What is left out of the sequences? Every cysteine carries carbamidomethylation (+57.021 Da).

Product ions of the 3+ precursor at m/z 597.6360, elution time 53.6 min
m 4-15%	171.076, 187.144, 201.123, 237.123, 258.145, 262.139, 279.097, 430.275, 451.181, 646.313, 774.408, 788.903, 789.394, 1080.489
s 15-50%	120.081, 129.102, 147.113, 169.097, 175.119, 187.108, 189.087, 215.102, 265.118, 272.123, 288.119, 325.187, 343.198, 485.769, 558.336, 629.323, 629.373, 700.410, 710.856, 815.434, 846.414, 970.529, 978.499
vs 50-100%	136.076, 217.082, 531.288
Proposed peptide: VDGVYTADPVKDPSATR 99%
Share of listed intensity explained: 53%; Bonds covered: 10 of 16; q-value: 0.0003; Precursor neutral mass: 1789.886 Da; Stretches of unproven order: T6-D8, P9-V10, P13-T16
Labelled peaks: imm Y (136.08) | y1 (175.12) | a2 (187.11) | b2 (215.10) | int(YT-CO) (237.12) | int(YT) (265.12) | b3 (272.12) | int(TAD) (288.12) | int(VKD) (343.20) | int(YTAD) (451.18) | y9^2 (485.77) | y5 (531.29) | y12^2 (629.32) | y6 (646.31) | y13^2 (710.86) | y7 (774.41) | y15^2 (788.90) | y16^2 (846.41) | y9 (970.53)

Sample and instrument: enzyme=trypsin. Measured on Q Exactive HF.